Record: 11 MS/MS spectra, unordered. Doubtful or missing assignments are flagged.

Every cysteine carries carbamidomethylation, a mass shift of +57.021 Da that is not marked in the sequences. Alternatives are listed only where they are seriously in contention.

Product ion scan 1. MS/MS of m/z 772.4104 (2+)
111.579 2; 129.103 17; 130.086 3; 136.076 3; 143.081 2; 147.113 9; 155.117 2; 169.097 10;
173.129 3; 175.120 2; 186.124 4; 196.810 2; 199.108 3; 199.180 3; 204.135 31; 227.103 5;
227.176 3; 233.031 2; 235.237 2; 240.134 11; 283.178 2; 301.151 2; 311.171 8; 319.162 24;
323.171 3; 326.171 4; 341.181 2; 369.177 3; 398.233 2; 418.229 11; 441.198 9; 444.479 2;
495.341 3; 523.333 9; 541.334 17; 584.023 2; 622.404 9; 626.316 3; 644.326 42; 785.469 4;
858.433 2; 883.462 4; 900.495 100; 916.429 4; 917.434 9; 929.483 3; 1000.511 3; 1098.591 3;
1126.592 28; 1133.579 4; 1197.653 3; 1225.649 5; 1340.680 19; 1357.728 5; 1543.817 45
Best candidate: RGPLVVYDPEVDGK
Assignment confidence: high
Not ruled out: n/a
Formula: C69H110N18O22
Monoisotopic mass: 1542.8042 Da
Explained intensity: 77%
Bond coverage: 8 of 13
Observed mass: 1542.806 Da
Fragment assignments:
147.113 → y1
204.135 → y2
319.162 → y3
418.229 → y4
644.326 → y6
523.333 → b5
622.404 → b6
785.469 → b7
900.495 → b8
1126.592 → b10
1225.649 → b11
1340.680 → b12
129.103 → y1-18
130.086 → y1-17
186.124 → y2-18
301.151 → y3-18
626.316 → y6-18
883.462 → b8-17
495.341 → a5
1098.591 → a10
1543.817 → precursor
199.108 → PE-28 internal
227.103 → PE internal
326.171 → PEV internal
441.198 → DPEV internal
136.076 → imm(Y)

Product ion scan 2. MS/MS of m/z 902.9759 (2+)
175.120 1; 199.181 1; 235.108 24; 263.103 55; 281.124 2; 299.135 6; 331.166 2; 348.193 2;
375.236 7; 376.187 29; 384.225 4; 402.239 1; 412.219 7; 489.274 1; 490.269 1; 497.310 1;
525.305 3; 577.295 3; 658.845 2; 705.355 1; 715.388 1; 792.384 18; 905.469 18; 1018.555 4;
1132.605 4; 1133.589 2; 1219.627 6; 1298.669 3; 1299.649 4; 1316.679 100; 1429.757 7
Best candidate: DFLLPSNIISQSDLSR
Assignment confidence: high
Not ruled out: n/a
Formula: C79H129N21O27
Monoisotopic mass: 1803.9367 Da
Explained intensity: 96%
Bond coverage: 13 of 15
Observed mass: 1803.937 Da
Fragment assignments:
175.120 → y1
375.236 → y3
490.269 → y4
577.295 → y5
705.355 → y6
792.384 → y7
905.469 → y8
1018.555 → y9
1132.605 → y10
1219.627 → y11
1316.679 → y12
658.845 → y12^2
1429.757 → y13
715.388 → y13^2
263.103 → b2
376.187 → b3
489.274 → b4
1299.649 → y12-17
1298.669 → b12-17
235.108 → a2
348.193 → a3
281.124 → PSN-18 internal
299.135 → PSN internal
412.219 → LPSN internal
525.305 → PSNII internal

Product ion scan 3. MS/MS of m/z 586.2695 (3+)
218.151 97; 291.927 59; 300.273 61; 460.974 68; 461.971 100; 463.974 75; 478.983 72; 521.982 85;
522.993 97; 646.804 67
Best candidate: NQM[Oxidation]AMNPHHTVFDAK
Assignment confidence: very low
Not ruled out: NQMAM[Oxidation]NPHHTVFDAK (very low)
Localization is not certain.
Observed mass: 1755.787 Da
Fragment assignments for the leading candidate:
218.151 → y2

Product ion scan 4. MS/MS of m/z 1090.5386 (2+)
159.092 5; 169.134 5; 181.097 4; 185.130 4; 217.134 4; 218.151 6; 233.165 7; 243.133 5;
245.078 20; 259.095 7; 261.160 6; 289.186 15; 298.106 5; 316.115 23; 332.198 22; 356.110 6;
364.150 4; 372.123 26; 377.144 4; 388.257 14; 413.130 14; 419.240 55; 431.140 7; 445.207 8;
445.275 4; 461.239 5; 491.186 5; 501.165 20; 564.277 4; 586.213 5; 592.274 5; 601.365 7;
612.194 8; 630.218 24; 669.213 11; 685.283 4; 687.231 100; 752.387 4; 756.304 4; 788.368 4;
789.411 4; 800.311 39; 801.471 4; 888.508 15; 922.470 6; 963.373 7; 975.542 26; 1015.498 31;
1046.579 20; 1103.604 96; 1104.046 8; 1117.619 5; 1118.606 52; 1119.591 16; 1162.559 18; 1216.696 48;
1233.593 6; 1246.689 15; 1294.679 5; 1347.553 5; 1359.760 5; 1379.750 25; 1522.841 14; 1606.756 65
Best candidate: LAFLEPFEAFPEGDLEDLK
Assignment confidence: fairly high
Not ruled out: n/a
Formula: C103H150N20O32
Monoisotopic mass: 2179.0725 Da
Explained intensity: 15%
Bond coverage: 8 of 18
Observed mass: 2179.063 Da
Fragment assignments:
789.411 → y7
1015.498 → y9
1162.559 → y10
1233.593 → y11
1606.756 → y14
185.130 → b2
332.198 → b3
445.275 → b4

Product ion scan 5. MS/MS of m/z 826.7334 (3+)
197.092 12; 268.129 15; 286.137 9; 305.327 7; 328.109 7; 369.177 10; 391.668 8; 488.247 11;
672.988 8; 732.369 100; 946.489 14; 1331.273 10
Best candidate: [Acetyl]-ATATDPDFPCSLTLTIPFPTDR
Assignment confidence: low
Not ruled out: n/a
Observed mass: 2477.178 Da
Fragment assignments:
488.247 → y4
732.369 → y6
946.489 → y8
286.137 → b3
197.092 → b2-18
268.129 → b3-18
369.177 → b4-18

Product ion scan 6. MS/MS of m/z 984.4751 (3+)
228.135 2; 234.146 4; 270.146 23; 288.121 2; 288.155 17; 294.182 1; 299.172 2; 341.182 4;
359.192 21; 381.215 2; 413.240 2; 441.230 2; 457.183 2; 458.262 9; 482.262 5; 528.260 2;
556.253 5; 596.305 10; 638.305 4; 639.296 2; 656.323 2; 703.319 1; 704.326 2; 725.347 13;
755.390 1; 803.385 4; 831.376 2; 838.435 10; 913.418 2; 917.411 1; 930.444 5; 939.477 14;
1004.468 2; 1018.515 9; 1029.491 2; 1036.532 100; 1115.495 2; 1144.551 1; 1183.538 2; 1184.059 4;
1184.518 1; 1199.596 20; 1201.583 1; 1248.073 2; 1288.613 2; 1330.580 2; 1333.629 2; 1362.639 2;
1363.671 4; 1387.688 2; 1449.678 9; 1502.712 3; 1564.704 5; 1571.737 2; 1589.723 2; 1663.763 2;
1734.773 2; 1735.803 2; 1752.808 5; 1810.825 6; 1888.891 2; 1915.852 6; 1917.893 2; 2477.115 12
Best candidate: SSLAVQFVDGHFVDSYYPTIENTFSK
Assignment confidence: high
Not ruled out: n/a
Formula: C136H195N31O43
Monoisotopic mass: 2950.4025 Da
Explained intensity: 85%
Bond coverage: 18 of 25
Observed mass: 2950.403 Da
Fragment assignments:
234.146 → y2
381.215 → y3
482.262 → y4
596.305 → y5
725.347 → y6
838.435 → y7
939.477 → y8
1036.532 → y9
1199.596 → y10
1362.639 → y11
1449.678 → y12
1564.704 → y13
1663.763 → y14
1810.825 → y15
1183.538 → y20^2
288.155 → b3
359.192 → b4
458.262 → b5
1288.613 → b12
1387.688 → b13
1502.712 → b14
1752.808 → b16
1915.852 → b17
1018.515 → y9-18
2477.115 → y21-17
270.146 → b3-18
341.182 → b4-18
930.444 → b9-17
1571.737 → b15-18
1735.803 → b16-17
228.135 → VQ internal
299.172 → AVQ internal
441.230 → PTIE internal
457.183 → DGHF internal
656.323 → PTIENT internal

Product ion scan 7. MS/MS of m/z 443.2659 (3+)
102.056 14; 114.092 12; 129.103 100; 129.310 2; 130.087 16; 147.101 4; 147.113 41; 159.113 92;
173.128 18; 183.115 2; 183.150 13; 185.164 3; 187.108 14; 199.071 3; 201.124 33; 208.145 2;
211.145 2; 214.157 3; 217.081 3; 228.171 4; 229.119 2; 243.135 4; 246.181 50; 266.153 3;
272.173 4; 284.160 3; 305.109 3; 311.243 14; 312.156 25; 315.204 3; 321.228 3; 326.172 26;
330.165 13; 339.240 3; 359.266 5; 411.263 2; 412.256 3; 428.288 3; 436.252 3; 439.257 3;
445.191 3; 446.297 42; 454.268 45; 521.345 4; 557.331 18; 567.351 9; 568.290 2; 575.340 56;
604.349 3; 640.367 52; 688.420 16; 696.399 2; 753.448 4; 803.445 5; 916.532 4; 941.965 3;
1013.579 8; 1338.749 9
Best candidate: SVKPLDIESIVK
Assignment confidence: high
Not ruled out: n/a
Formula: C60H106N14O19
Monoisotopic mass: 1326.7759 Da
Explained intensity: 89%
Bond coverage: 10 of 11
Observed mass: 1326.776 Da
Fragment assignments:
147.113 → y1
246.181 → y2
359.266 → y3
446.297 → y4
575.340 → y5
688.420 → y6
803.445 → y7
916.532 → y8
1013.579 → y9
187.108 → b2
315.204 → b3
412.256 → b4
640.367 → b6
753.448 → b7
129.103 → y1-18
130.087 → y1-17
228.171 → y2-18
428.288 → y4-18
557.331 → y5-18
159.113 → a2
173.128 → SI-28 internal
183.150 → PL-28 internal
199.071 → ES-18 internal
201.124 → SI internal
211.145 → PL internal
217.081 → ES internal
229.119 → LD internal
243.135 → IE internal
312.156 → IES-18 internal
326.172 → PLD internal
330.165 → IES internal
339.240 → KPL internal
439.257 → PLDI internal
445.191 → DIES internal
454.268 → KPLD internal
102.056 → imm(E)

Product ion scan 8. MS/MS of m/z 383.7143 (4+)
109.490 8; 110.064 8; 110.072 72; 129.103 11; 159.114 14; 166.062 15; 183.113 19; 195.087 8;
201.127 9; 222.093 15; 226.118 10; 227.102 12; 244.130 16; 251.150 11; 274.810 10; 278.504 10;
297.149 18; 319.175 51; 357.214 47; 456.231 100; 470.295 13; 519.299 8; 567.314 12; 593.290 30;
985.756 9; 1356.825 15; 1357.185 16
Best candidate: KDLINIEIHHGSR
Assignment confidence: high
Not ruled out: n/a
Formula: C66H110N22O20
Monoisotopic mass: 1530.8267 Da
Explained intensity: 71%
Bond coverage: 6 of 12
Observed mass: 1530.828 Da
Fragment assignments:
319.175 → y3
456.231 → y4
593.290 → y5
297.149 → y5^2
244.130 → b2
357.214 → b3
470.295 → b4
226.118 → b2-18
227.102 → b2-17
567.314 → b5-17
195.087 → HG internal
251.150 → IH internal
110.072 → imm(H)

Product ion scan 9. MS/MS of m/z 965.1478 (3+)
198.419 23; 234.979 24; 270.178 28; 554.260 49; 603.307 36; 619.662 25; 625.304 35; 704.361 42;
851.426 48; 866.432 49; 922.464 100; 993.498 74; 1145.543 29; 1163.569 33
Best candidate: SLGLESYDALNPPLMDAIAAFTAANEAK
Assignment confidence: low
Not ruled out: n/a
Observed mass: 2892.422 Da
Fragment assignments:
603.307 → y6
704.361 → y7
851.426 → y8
922.464 → y9
993.498 → y10
1163.569 → b11
1145.543 → b11-18
554.260 → PPLMD internal
625.304 → PPLMDA internal

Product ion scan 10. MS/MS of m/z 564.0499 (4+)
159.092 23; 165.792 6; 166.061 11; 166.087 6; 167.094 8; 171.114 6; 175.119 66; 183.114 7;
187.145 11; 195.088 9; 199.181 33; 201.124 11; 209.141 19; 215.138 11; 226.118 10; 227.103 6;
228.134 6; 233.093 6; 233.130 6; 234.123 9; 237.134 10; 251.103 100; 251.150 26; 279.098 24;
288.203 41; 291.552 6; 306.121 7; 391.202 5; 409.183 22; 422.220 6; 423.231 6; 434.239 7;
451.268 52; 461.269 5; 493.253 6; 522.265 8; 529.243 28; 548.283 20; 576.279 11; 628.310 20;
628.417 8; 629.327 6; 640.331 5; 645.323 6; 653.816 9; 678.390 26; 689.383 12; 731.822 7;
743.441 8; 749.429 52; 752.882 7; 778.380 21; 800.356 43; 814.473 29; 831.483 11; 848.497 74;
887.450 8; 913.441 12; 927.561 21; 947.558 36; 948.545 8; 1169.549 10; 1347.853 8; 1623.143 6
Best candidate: DYIHVGDLAQGHVVALNYLR
Assignment confidence: high
Not ruled out: n/a
Formula: C102H157N29O29
Monoisotopic mass: 2252.1702 Da
Explained intensity: 68%
Bond coverage: 13 of 19
Observed mass: 2252.170 Da
Fragment assignments:
175.119 → y1
288.203 → y2
451.268 → y3
678.390 → y5
749.429 → y6
848.497 → y7
947.558 → y8
279.098 → b2
529.243 → b4
628.310 → b5
800.356 → b7
913.441 → b8
1169.549 → b11
653.816 → b12^2
752.882 → b14^2
434.239 → y3-17
548.283 → y4-17
831.483 → y7-17
576.279 → b11-18^2
251.103 → a2
167.094 → GH-28 internal
171.114 → VA internal
195.088 → GH internal
209.141 → HV-28 internal
228.134 → LN internal
237.134 → HV internal
251.150 → IH internal
409.183 → HVGD internal

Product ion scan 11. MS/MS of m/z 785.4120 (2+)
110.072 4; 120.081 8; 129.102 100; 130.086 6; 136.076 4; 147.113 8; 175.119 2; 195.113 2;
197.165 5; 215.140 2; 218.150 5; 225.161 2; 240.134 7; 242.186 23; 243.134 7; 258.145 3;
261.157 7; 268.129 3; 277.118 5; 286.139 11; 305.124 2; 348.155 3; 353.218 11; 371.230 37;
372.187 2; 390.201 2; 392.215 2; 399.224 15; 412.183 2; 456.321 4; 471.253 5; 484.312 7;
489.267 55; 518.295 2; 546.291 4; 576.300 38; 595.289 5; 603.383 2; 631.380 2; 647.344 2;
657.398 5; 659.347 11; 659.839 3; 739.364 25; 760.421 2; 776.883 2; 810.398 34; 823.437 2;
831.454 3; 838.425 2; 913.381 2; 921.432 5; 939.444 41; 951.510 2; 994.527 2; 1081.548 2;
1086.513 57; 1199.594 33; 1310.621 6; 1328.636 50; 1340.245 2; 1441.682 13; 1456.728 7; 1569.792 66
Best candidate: LKELFEAYSPSSAK
Assignment confidence: high
Not ruled out: n/a
Formula: C72H112N16O23
Monoisotopic mass: 1568.8086 Da
Explained intensity: 79%
Bond coverage: 12 of 13
Observed mass: 1568.809 Da
Fragment assignments:
147.113 → y1
218.150 → y2
392.215 → y4
489.267 → y5
576.300 → y6
739.364 → y7
810.398 → y8
939.444 → y9
1086.513 → y10
1199.594 → y11
1328.636 → y12
1456.728 → y13
242.186 → b2
371.230 → b3
484.312 → b4
631.380 → b5
760.421 → b6
831.454 → b7
994.527 → b8
1081.548 → b9
129.102 → y1-18
130.086 → y1-17
471.253 → y5-18
921.432 → y9-18
1310.621 → y12-18
225.161 → b2-17
353.218 → b3-18
456.321 → a4
603.383 → a5
215.140 → EL-28 internal
240.134 → KE-18 internal
243.134 → EL internal
258.145 → KE internal
261.157 → LF internal
277.118 → FE internal
348.155 → FEA internal
390.201 → ELF internal
518.295 → KELF internal
120.081 → imm(F)
136.076 → imm(Y)

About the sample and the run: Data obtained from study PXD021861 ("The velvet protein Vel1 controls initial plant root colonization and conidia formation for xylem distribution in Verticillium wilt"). Sample origin: Verticillium dahliae JR2. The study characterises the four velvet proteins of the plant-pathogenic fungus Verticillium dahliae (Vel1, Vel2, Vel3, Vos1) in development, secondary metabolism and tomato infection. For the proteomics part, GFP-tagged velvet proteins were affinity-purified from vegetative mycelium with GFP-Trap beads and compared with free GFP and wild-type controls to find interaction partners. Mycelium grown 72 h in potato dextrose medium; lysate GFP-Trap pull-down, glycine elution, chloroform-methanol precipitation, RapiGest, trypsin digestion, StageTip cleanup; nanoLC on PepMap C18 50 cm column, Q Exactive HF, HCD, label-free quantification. The digest was prepared with trypsin. The mass spectrometer was Q Exactive HF. Fragment peaks have been charge-reduced to 1+ wherever their charge could be determined.